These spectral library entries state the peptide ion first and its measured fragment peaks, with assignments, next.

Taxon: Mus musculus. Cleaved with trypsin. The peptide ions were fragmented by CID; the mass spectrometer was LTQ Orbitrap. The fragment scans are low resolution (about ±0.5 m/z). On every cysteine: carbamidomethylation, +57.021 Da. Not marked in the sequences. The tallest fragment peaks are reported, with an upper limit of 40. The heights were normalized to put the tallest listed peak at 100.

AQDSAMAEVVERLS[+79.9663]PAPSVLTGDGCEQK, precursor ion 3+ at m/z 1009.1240
729.8 ... 33 y14++
793.3 ... 18 y7
813.4 ... 24 y15++
819.3 ... 13 b16-H3PO4++ or y23-H3PO4+++
821.5 ... 14
868.7 ... 13 b16++
894.3 ... 11 y8
914.3 ... 10
915.3 ... 31
947.8 ... 12 y17++
951.5 ... 14 b18-H2O++
952.5 ... 13
956.1 ... 12
960.8 ... 29 b18++ or b19-H3PO4++
970.9 ... 12
976.6 ... 100 precursor-H3PO4+++
979.4 ... 16
991.3 ... 14
992.1 ... 14
1043.3 ... 11
1044.4 ... 23
1045.0 ... 11
1045.6 ... 10
1062.1 ... 10 y19++
1108.1 ... 18 b21-H2O++
1129.1 ... 10
1203.3 ... 16
1211.8 ... 26 y22++
1230.9 ... 14
1276.9 ... 21 y23++
1277.8 ... 18
1290.5 ... 29 y12
1291.4 ... 12 y12 isotope
1312.6 ... 11 y24++
1356.6 ... 12 y25++
1376.0 ... 11 b26++
1400.3 ... 21
1413.9 ... 30 y26++
1469.8 ... 25
1470.6 ... 11
Est. probability: 98%